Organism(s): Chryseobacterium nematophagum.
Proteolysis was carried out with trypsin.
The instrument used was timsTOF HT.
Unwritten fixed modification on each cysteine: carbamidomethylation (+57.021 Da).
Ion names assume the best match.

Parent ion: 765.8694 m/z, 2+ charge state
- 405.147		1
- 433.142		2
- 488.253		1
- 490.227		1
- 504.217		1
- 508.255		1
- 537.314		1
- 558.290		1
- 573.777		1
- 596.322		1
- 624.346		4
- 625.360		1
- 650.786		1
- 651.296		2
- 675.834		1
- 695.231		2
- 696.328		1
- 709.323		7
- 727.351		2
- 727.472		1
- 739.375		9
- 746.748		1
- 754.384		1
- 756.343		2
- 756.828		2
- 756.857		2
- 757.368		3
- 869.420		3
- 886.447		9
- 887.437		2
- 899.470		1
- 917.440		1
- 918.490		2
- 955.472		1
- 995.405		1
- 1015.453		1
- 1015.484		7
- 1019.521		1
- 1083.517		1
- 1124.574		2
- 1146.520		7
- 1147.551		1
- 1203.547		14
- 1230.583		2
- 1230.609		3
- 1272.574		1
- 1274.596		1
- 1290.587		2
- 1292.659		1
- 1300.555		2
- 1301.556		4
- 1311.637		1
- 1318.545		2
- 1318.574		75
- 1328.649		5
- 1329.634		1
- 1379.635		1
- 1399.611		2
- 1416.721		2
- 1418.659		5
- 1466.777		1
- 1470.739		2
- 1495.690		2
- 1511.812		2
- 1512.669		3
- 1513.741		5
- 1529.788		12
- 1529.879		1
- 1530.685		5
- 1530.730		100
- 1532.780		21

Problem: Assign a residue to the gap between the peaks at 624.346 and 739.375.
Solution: Measured gap 115.029 versus residue mass 115.027: a match to aspartate (D).

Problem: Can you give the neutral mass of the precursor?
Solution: Neutral mass = 2 × (m/z − 1.00728) = 1529.724 Da.

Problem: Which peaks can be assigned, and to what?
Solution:
* 537.314 = y4
* 624.346 = y5
* 739.375 = y6
* 886.447 = y7
* 1015.484 = y8
* 1146.520 = y9
* 1203.547 = y10
* 1318.574 = y11
* 709.323 = y12^2
* 869.420 = y7-NH3
* 1300.555 = y11-H2O
* 1301.556 = y11-NH3
* 650.786 = y11-H2O^2
* 756.857 = precursor-H2O^2
* 1530.730 = precursor
* 433.142 = internal-N(+0.98)GME

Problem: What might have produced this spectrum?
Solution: LVN(+0.98)GMEFDSSFKR
ID confidence: 99%

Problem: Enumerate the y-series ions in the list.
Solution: y4, y5, y6, y7, y8, y9, y10, y11 and y12.

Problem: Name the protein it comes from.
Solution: peptidylprolyl isomerase (D1632_09790, A0A3M7LFE4), residues 266 to 278.

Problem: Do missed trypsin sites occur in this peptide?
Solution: Yes, 1; the enzyme did not cut after K12.

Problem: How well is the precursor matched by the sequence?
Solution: Theory gives m/z 765.8665; the error is then +3.8 ppm.